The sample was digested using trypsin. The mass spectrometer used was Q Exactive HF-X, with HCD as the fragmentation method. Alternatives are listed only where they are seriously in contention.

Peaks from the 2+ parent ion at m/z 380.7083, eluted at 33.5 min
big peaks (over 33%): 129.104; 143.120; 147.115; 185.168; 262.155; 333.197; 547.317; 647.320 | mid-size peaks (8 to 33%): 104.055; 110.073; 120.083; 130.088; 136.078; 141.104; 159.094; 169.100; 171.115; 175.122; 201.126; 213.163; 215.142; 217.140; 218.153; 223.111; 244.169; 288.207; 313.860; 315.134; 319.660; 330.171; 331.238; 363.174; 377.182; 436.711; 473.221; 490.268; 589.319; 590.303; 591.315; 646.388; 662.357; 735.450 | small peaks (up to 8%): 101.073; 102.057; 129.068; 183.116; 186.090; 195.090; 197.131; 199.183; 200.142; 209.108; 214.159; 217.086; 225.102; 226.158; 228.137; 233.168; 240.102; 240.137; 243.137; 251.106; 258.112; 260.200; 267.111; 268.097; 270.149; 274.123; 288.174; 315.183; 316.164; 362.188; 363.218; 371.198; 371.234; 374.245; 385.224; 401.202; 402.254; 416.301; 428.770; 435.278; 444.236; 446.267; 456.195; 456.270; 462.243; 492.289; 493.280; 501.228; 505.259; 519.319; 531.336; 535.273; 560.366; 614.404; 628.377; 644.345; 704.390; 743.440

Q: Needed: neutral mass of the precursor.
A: 759.402 Da, calculated as (m/z − 1.00728) × 2.

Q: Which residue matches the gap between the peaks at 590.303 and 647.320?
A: The observed gap, 57.017, agrees with the residue mass of glycine (G), 57.021.

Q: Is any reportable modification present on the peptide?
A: No modifications to list.

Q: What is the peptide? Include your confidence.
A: LGGAEWK
Confidence: near certain, 99%

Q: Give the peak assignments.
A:
147.115	y1
333.197	y2
462.243	y3
590.303	y5
647.320	y6
171.115	b2
228.137	b3
129.104	y1-18
130.088	y1-17
143.120	a2
200.142	a3
186.090	internal GGA
240.102	internal GAE-18
258.112	internal GAE
315.134	internal GGAE
102.057	imm(E)
159.094	imm(W)

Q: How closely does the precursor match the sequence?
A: +13.8 ppm, based on a calculated m/z of 380.7030.

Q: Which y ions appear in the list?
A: y1, y2, y3, y5 and y6.

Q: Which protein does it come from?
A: Transcription-repair-coupling factor (mfd, A0A2X0SDE7, Brochothrix thermosphacta), residues 569 to 575.

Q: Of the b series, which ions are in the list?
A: b2 and b3.